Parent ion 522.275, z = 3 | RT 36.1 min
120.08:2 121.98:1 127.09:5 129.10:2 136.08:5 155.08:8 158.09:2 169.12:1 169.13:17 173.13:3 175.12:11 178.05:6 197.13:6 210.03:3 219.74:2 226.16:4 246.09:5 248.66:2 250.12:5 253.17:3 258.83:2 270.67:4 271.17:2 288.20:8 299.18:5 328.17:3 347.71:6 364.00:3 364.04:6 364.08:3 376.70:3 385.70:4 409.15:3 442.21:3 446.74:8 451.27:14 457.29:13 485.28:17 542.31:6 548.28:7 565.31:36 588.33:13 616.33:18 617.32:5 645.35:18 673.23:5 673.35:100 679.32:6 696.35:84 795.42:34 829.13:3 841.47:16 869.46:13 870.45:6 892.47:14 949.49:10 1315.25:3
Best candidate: LRGSAMGPVMNYLR (prob. 0.99)
Modified residues: none
Explained intensity: 85%
Bonds covered: 9 of 13
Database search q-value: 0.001
Source protein: Coilin (COIL, Q8RWK8)
Residues: 590-603
Peptide ends: one end was not made by the enzyme
Fragment annotation: b7 = 673.35 | y5 = 696.35 | y4 = 565.31 | y6 = 795.42 | a7 = 645.35 | b6 = 616.33 | internal-PV-CO = 169.13 | b5 = 485.28 | a9 = 841.47 | y3 = 451.27 | y7 = 892.47 | a5 = 457.29 | b9 = 869.46 | a6 = 588.33 | y1 = 175.12 | y8 = 949.49 | internal-GP = 155.08 | y2 = 288.20 | y7^2 = 446.74 | y4-NH3 = 548.28 | internal-PV = 197.13 | y5-NH3 = 679.32 | imm. Y = 136.08 | internal-MN = 246.09 | b2-NH3^2 = 127.09 | b8^2 = 385.70 | internal-PVMN = 442.21 | internal-MNY = 409.15 | b8-H2O^2 = 376.70 | b2-NH3 = 253.17 | b7-H2O^2 = 328.17 | y1-NH3 = 158.09

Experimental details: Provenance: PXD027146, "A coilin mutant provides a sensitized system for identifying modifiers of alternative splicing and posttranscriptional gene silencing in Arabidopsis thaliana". The biological source of the sample is Arabidopsis thaliana. Proteins were cut into peptides with trypsin. Setup: Q Exactive, HCD.